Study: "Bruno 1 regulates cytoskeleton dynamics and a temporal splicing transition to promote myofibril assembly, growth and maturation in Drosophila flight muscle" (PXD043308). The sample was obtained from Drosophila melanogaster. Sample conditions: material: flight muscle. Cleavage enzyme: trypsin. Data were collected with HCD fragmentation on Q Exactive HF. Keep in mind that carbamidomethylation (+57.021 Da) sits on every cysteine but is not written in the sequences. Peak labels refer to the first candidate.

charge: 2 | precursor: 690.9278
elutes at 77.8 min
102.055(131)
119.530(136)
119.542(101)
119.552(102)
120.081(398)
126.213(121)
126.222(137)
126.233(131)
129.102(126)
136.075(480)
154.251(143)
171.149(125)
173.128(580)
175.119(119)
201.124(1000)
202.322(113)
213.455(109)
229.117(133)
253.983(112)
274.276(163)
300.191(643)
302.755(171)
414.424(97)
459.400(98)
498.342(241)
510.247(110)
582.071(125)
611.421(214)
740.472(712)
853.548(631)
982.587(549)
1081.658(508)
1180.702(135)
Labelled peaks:
m/z 175.119: y1
m/z 498.342: y4
m/z 611.421: y5
m/z 740.472: y6
m/z 853.548: y7
m/z 982.587: y8
m/z 1081.658: y9
m/z 201.124: b2
m/z 300.191: b3
m/z 173.128: a2
m/z 229.117: int. VE
m/z 102.055: imm. E
Likeliest peptide: SLVVEIELPLLR (prob. 0.99)
PTMs: none; Molecular formula: C64H113N15O18; Mass error: +1.6 ppm; Protein: Protein kintoun (Nop17l, Q0E9G3); Position in protein: 287-298; Species: Drosophila melanogaster; Measured neutral mass: 1379.841 Da